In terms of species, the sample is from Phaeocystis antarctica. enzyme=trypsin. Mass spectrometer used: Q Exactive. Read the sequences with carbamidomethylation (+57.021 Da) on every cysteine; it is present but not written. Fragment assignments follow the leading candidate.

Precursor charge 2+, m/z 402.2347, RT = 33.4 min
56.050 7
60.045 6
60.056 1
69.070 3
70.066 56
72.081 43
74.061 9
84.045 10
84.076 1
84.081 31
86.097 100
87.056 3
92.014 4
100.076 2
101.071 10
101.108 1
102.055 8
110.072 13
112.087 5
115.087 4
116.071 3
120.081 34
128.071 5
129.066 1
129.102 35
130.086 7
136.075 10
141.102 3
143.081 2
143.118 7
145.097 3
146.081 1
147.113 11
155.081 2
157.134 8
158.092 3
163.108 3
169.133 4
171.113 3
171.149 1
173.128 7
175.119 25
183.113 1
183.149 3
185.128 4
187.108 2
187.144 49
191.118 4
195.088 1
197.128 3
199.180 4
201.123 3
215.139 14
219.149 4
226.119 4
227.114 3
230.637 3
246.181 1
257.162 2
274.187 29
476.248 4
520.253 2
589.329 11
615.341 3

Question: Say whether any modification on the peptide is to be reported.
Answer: None to report.

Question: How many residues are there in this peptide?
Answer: It has 7 residues.

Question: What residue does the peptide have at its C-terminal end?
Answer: R (arginine).

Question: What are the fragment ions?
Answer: y1 +R = 175.119, y2 +V = 274.187, y4 +SD = 476.248, y5 +I = 589.329, b2 +TL = 215.139, y1-NH3 = 158.092, y2-NH3 = 257.162, b2-H2O = 197.128, a1 = 74.061, a2 = 187.144, internal-IS-CO = 173.128, internal-IS-H2O = 183.113, internal-IS = 201.123, imm(S) = 60.045, imm(V) = 72.081, imm(L/I) = 86.097, imm(R-NH3) = 112.087

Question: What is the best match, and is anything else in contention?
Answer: TLISDVR
Conf.: 0.90